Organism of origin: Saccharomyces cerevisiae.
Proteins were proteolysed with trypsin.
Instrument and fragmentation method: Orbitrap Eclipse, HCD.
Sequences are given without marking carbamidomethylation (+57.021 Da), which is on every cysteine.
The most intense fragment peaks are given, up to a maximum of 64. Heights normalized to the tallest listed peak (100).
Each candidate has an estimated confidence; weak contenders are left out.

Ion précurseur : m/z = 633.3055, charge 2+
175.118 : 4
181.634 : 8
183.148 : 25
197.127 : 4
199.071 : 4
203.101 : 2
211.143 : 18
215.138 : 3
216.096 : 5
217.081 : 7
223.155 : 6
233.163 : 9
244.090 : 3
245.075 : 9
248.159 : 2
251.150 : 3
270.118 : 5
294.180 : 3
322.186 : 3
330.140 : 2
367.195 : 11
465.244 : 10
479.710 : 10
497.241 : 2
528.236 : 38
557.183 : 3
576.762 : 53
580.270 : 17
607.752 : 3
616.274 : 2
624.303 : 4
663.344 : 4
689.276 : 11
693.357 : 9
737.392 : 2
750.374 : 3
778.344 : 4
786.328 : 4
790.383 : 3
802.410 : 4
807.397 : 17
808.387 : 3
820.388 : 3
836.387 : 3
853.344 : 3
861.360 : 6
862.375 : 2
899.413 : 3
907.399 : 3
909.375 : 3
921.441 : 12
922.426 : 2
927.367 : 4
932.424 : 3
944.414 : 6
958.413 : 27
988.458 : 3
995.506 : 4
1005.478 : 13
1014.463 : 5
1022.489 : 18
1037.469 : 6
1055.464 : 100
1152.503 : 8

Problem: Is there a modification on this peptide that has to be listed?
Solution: Nope.

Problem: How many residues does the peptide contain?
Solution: 11 residues in total.

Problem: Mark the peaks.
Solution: {"367.195": "y3", "861.360": "y7", "958.413": "y8", "479.710": "y8^2+", "1055.464": "y9", "528.236": "y9^2+", "576.762": "y10^2+", "211.143": "b2", "899.413": "b8", "183.148": "a2", "624.303": "precursor-H2O^2+", "217.081": "internal ED-CO", "245.075": "internal ED", "689.276": "internal PPSYED"}

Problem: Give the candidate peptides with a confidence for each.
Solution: LPPPSYEDYGK
Confidence in the match: 99%
Competing matches: none found

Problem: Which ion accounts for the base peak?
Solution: m/z 1055.464 is assigned as y9, that is, the last 9 residues (PPSYEDYGK), charge 1+.

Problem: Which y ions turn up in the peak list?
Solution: y3, y7, y8, y9 and y10.

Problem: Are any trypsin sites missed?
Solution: Missed cleavages: none.

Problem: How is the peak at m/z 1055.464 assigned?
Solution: Assignment for m/z 1055.464: y9, i.e. the last 9 residues (PPSYEDYGK), charge 1+.